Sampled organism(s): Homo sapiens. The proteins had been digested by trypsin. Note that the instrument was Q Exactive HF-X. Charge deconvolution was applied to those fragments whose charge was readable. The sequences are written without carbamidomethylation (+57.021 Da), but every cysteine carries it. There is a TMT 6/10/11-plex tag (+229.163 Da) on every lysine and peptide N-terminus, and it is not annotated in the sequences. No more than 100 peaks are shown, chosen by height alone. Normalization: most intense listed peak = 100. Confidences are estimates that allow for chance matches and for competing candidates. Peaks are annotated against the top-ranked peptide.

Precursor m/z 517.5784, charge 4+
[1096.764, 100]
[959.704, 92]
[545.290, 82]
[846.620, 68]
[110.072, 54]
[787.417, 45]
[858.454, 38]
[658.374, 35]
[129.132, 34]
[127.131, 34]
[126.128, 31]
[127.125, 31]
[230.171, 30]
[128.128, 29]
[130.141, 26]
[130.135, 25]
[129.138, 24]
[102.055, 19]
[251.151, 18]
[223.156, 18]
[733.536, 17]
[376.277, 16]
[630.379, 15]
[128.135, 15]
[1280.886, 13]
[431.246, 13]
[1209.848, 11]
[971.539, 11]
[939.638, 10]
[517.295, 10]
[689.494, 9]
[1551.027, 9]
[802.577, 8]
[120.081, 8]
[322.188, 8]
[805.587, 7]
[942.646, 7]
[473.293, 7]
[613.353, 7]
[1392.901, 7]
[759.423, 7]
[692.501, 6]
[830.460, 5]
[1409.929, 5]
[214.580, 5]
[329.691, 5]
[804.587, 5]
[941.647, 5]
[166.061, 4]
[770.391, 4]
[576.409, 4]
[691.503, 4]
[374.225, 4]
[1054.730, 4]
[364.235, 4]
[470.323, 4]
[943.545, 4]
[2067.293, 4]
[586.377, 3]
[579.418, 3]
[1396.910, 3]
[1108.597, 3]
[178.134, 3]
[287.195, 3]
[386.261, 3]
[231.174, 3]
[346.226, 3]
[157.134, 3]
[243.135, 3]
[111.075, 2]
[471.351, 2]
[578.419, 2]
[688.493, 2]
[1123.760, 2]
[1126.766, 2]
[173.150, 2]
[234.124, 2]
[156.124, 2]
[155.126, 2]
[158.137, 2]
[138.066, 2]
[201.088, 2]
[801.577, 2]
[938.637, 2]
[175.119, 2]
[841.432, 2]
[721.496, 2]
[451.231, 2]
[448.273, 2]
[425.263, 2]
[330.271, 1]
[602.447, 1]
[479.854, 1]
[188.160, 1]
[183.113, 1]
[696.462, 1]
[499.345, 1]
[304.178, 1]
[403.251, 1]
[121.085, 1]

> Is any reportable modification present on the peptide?
Nope.

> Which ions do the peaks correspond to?
y1+ +K = 376.277; y2+ +K = 733.536; y3+ +I = 846.620; y4+ +I = 959.704; y5+ +H = 1096.764; y6+ +I = 1209.848; y7+ +A = 1280.886; y8+ +E = 1409.929; b1+ +G = 287.195; b2+ +S = 374.225; b3+ +G = 431.246; b4+ +N = 545.290; b5+ +L = 658.374; b6+ +E = 787.417; b7+ +A = 858.454; b8+ +I = 971.539; b9+ +H = 1108.597; y8-NH3+ = 1392.901; y8-H2O++ = 696.462; b6-NH3+ = 770.391; b7-NH3+ = 841.432; a2+ = 346.226; a3+ = 403.251; a4+ = 517.295; a5+ = 630.379; a6+ = 759.423; a7+ = 830.460; a8+ = 943.545; p+ = 2067.293; internal EA = 201.088; internal IH-CO = 223.156; internal LE = 243.135; internal IH = 251.151; internal AIH = 322.188; internal IHI = 364.235; internal EAIH = 451.231; internal IK = 471.351; internal HIIK = 721.496; imm E = 102.055; imm H = 110.072; cleaved tag = 230.171; reporter = 126.128; reporter = 127.125; reporter = 127.131; reporter = 128.128; reporter = 128.135; reporter = 129.132; reporter = 129.138; reporter = 130.135; reporter = 130.141; imm H isotope = 111.075; cleaved tag isotope = 231.174

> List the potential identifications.
1) GSGNLEAIHIIKK, probability 0.99

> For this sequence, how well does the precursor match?
Computed m/z 517.5778, giving +1.2 ppm error.

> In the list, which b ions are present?
b1, b2, b3, b4, b5, b6, b7, b8 and b9.

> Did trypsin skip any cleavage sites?
1 missed: after K12.